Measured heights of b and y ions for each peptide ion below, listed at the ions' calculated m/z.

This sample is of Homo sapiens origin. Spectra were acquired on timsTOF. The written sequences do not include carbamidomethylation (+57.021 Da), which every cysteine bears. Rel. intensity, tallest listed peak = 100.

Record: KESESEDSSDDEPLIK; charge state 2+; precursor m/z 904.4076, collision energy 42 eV
373.281 = 39 = y3
470.334 = 100 = y4
599.376 = 66 = y5
690.294 = 43 = b6
805.321 = 80 = b7
829.430 = 62 = y7
892.353 = 56 = b8
1003.494 = 39 = y9
1118.521 = 20 = y10
1209.439 = 22 = b11
1334.596 = 61 = y12
1338.482 = 28 = b12
1550.670 = 47 = y14

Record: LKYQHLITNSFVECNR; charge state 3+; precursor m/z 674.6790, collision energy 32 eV
289.621 = 61 = y4++
448.771 = 75 = b7++
449.193 = 46 = y3
499.295 = 79 = b8++
513.227 = 6 = y8++
556.317 = 77 = b9++
563.751 = 100 = y9++
578.235 = 70 = y4
599.833 = 43 = b10++
670.367 = 52 = b5
677.304 = 94 = y5
722.901 = 61 = b12++
783.451 = 46 = b6
824.372 = 28 = y6
867.438 = 41 = b14++
890.925 = 41 = y14++
896.535 = 85 = b7
911.404 = 6 = y7
924.459 = 9 = b15++
954.973 = 62 = y15++
997.583 = 39 = b8
1025.447 = 36 = y8
1126.495 = 30 = y9

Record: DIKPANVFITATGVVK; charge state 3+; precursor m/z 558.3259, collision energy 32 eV
345.250 = 40 = y3
402.271 = 63 = y4
503.319 = 81 = y5
525.303 = 17 = b5
574.356 = 100 = y6
639.346 = 49 = b6
675.404 = 90 = y7
738.414 = 81 = b7
788.488 = 78 = y8
885.483 = 59 = b8
935.556 = 46 = y9

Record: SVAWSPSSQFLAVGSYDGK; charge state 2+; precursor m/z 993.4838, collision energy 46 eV
187.108 = 70 = b2
258.145 = 62 = b3
319.161 = 36 = y3
444.224 = 8 = b4
482.225 = 44 = y4
531.256 = 100 = b5
569.257 = 45 = y5
626.278 = 38 = y6
628.309 = 54 = b6
715.341 = 24 = b7
725.346 = 46 = y7
796.384 = 69 = y8
802.373 = 63 = b8
909.468 = 54 = y9
1271.627 = 38 = y12
1358.659 = 31 = y13
1360.690 = 30 = b13
1455.711 = 30 = y14
1542.743 = 38 = y15

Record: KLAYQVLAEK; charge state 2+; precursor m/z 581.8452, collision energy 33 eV
276.155 = 31 = y2
313.223 = 48 = b3
347.193 = 48 = y3
460.277 = 25 = y4
476.287 = 22 = b4
559.345 = 65 = y5
604.345 = 28 = b5
687.404 = 43 = y6
703.414 = 44 = b6
816.498 = 23 = b7
850.467 = 16 = y7
887.535 = 19 = b8
921.504 = 100 = y8
1016.578 = 4 = b9
1034.588 = 7 = y9

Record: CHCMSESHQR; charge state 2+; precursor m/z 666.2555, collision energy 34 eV
298.097 = 77 = b2
458.127 = 52 = b3
527.268 = 48 = y4
589.168 = 100 = b4
656.311 = 58 = y5
676.200 = 42 = b5
743.343 = 20 = y6
805.243 = 57 = b6
874.384 = 58 = y7
1034.414 = 69 = y8